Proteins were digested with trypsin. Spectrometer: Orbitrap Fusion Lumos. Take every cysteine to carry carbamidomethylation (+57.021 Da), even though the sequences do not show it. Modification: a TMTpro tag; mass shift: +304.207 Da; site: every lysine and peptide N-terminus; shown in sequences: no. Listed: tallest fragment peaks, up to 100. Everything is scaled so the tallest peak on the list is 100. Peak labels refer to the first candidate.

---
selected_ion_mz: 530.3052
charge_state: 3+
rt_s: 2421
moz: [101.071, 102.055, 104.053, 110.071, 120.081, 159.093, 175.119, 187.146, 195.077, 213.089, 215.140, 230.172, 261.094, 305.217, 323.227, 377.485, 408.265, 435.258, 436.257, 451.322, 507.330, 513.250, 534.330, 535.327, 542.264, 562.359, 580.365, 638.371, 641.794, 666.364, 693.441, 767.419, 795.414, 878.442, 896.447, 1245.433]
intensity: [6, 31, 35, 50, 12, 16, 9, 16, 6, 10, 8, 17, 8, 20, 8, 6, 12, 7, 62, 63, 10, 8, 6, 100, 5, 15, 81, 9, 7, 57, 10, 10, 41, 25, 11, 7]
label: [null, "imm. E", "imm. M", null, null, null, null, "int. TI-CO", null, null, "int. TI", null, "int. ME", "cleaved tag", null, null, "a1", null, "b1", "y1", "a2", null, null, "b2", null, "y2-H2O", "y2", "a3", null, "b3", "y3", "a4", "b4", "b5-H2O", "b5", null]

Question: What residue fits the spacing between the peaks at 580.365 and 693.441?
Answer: The spacing of 113.076 matches leucine or isoleucine (L/I), whose residue mass is 113.084.

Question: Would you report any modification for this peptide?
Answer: None.

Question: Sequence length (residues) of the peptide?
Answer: 8 residues in total.

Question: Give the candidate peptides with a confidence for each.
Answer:
1. MVMETIEK, 99%